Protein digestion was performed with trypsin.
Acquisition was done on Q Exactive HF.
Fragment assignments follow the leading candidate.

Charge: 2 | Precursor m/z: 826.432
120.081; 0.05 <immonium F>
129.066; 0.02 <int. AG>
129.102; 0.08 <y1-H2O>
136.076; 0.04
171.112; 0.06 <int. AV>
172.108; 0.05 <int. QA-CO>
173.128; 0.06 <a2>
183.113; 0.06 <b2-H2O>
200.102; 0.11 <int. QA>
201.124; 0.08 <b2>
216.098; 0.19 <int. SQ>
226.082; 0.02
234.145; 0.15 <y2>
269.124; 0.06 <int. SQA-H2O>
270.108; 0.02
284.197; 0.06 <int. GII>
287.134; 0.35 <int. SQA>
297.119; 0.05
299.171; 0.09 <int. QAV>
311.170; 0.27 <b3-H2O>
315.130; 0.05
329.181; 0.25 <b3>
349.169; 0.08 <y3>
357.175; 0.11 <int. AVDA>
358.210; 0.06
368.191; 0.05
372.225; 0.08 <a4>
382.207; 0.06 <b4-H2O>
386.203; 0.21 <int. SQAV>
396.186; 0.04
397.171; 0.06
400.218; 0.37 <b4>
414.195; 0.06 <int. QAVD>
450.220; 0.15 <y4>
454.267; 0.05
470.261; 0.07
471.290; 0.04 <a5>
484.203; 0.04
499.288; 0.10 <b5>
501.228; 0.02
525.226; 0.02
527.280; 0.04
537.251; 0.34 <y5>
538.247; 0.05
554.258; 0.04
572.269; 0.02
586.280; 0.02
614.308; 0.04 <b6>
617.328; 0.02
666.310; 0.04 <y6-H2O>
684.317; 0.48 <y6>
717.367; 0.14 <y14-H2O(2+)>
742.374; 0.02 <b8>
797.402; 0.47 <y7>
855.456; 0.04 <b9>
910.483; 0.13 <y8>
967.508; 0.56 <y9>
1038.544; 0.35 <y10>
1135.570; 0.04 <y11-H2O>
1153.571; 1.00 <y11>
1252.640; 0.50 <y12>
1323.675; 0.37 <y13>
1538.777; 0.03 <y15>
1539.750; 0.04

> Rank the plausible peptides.
ISQAVDAGIIFSTDSK
Match probability: 0.99

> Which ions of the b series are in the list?
b2, b3, b4, b5, b6, b8 and b9.